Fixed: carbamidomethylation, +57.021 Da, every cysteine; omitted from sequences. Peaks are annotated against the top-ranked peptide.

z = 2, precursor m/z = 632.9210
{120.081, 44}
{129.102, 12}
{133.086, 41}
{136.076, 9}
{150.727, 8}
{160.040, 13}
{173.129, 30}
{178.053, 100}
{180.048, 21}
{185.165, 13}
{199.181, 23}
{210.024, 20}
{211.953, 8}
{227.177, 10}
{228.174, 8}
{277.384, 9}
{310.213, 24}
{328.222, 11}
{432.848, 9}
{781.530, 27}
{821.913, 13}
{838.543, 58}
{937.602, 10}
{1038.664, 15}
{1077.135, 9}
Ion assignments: y7 = 781.53; y8 +G = 838.54; y9 +V = 937.60; y10 +T = 1038.66; b2 +LL = 227.18; b3 +T = 328.22; b3-H2O = 310.21; a2 = 199.18
Sequence: LLTVGPAILVLR
How sure: 90%
Modified residues: none
Theoretical neutral mass: 1263.8278 Da
Share of listed intensity explained: 33%
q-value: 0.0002
Order not fixed by the main ion series: P6-R12

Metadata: Protein cleavage by trypsin. The instrument was Orbitrap Fusion. Fragment m/z values are singly charged equivalents where a charge could be assigned, and as recorded otherwise.